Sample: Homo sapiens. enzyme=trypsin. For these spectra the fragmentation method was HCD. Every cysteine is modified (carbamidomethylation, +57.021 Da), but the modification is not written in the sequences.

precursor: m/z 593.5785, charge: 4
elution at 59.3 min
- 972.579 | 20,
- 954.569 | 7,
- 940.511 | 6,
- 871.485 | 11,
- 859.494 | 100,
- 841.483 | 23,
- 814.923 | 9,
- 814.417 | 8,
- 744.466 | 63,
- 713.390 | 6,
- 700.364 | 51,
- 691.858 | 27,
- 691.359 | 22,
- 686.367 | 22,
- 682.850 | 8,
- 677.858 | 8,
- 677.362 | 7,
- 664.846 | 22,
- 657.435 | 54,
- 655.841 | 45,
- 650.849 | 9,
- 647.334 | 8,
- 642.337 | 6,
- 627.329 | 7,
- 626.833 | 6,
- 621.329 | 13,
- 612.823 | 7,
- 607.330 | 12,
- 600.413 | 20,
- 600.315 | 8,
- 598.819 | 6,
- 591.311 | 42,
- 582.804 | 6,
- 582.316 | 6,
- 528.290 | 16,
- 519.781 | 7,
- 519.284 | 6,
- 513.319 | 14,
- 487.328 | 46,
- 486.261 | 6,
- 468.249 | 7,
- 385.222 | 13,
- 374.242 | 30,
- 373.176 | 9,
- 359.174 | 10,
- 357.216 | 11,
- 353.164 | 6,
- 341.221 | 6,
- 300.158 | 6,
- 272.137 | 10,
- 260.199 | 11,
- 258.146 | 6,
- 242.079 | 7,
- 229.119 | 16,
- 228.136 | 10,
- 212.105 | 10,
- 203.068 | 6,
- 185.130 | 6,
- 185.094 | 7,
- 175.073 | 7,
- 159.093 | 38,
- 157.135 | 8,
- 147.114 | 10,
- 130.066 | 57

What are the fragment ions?
y1 +K (147.114) | y2 +L (260.199) | y3 +N (374.242) | y4 +L (487.328) | y5 +L (600.413) | y6 +G (657.435) | y7 +S (744.466) | y8 +D (859.494) | y9 +L (972.579) | b2 +RD (272.137) | b3 +I (385.222) | b4 +K (513.319) | b7 +PNF (871.485) | b9^2 +PS (528.290) | b10^2 +W (621.329) | b11^2 +S (664.846) | b12^2 +A (700.364) | b14^2 +LD (814.417) | y3-17 (357.216) | y8-18 (841.483) | y9-18 (954.569) | b9-18^2 (519.284) | b11-18^2 (655.841) | b12-18^2 (691.359) | b12-17^2 (691.858) | int AL-28 (157.135) | int DS-28 (175.073) | int PS (185.094) | int AL (185.130) | int DS (203.068) | int PN (212.105) | int LN (228.136) | int DI (229.119) | int SGL (258.146) | int ALD (300.158) | int LLN (341.221) | int PNF (359.174) | int LDSG (373.176) | imm(W) (159.093) | b9-18^2 M+1 (519.781) | b14^2 M+1 (814.923)

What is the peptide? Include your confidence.
RDIKPNFPSWSALDSGLLNLK
Probability: 0.99
Alternatives: none in contention

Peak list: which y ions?
y1, y2, y3, y4, y5, y6, y7, y8 and y9.

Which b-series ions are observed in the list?
b2, b3, b4, b7, b9, b10, b11, b12 and b14.